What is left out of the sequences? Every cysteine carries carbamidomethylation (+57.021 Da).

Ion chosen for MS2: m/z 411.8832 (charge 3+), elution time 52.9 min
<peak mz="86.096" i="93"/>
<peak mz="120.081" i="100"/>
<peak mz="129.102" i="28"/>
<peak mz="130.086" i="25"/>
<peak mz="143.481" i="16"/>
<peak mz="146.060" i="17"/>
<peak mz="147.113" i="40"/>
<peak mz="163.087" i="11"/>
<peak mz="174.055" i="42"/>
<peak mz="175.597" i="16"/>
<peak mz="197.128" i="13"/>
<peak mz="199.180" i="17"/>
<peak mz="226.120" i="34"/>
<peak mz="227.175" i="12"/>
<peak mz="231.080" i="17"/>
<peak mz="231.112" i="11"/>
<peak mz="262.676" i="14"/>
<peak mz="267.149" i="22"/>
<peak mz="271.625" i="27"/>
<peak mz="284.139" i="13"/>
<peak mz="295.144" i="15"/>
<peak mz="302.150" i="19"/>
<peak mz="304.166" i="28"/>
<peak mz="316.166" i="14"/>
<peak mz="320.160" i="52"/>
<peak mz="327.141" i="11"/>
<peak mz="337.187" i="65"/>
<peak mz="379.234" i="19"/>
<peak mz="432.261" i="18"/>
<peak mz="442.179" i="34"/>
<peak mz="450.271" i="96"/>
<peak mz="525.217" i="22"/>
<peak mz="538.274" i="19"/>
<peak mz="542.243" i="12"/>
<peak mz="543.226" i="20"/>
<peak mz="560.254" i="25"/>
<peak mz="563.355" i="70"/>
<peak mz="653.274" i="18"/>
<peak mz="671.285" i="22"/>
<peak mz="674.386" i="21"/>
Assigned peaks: y1 +K 147.113; y2 +W(+3.99) 337.187; y3 +I 450.271; y4 +I 563.355; b2 +FF 295.144; b3 +M(+15.99) 442.179; b4 +T 543.226; b5 +Q 671.285; y1-H2O 129.102; y1-NH3 130.086; y2-NH3 320.160; y3-H2O 432.261; y5-NH3 674.386; b4-H2O 525.217; b5-H2O 653.274; a2 267.149; II-CO internal 199.180; II internal 227.175; IW(+3.99) internal 304.166; immonium L/I 86.096; immonium F 120.081
First choice: FFM(+15.99)TQIIW(+3.99)K, probability 0.90
Modifications: oxidation on M3 and oxidation to kynurenine on W8 | Elemental formula: C60H88N12O14S | Monoisotopic mass: 1232.6264 Da | Precursor error: +1.1 ppm | Intensity explained: 70% | Backbone bonds with an ion: 7 of 8 | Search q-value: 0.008 | Source protein: Zinc finger protein sdc-3 (sdc-3, P34706) | Order not shown by the fragments: none

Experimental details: This sample is of Caenorhabditis elegans origin. Sample conditions: treatment: BS3 cross-linking; dose: 0.5 mM BS3; extract: in-gel trypsin digest of cross-linked bands. For digestion, trypsin was used. Which instrument? Orbitrap Ascend.